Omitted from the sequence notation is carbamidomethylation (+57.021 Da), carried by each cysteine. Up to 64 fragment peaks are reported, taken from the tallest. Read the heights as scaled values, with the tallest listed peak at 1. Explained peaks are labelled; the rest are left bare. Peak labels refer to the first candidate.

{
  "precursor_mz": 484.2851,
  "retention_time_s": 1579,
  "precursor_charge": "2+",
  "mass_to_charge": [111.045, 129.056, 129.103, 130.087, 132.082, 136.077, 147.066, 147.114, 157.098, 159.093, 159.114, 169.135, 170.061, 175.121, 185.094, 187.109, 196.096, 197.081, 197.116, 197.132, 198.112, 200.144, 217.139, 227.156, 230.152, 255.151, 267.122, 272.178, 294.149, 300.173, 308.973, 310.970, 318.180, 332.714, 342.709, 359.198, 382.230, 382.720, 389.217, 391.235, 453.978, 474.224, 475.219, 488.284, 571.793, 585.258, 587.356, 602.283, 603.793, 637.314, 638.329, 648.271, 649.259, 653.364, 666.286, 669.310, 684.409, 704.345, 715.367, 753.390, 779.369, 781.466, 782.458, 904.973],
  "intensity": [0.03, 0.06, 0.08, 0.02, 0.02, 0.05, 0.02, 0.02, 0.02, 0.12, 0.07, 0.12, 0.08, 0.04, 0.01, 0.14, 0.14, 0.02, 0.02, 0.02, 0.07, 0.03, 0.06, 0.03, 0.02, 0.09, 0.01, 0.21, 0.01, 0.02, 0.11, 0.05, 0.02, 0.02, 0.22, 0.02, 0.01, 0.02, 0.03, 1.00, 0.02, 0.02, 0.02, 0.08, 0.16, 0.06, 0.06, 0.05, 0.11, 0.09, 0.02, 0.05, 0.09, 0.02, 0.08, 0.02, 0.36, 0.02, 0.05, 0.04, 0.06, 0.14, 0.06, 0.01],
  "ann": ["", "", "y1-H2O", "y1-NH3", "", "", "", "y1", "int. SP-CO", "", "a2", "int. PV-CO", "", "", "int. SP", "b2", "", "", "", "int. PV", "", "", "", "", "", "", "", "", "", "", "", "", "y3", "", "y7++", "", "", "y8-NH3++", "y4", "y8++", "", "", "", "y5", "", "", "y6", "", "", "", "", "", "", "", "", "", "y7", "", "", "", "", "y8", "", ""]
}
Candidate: VSPPVVANGK
Assignment confidence: 0.99
Modified residues: none
Molecular formula: C43H74N12O13
Mass error: +6.0 ppm
Taxon: Homo sapiens
Residues the ladder does not order: V1-S2, N8-G9

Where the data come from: Sample from Homo sapiens. For these spectra the fragmentation method was HCD.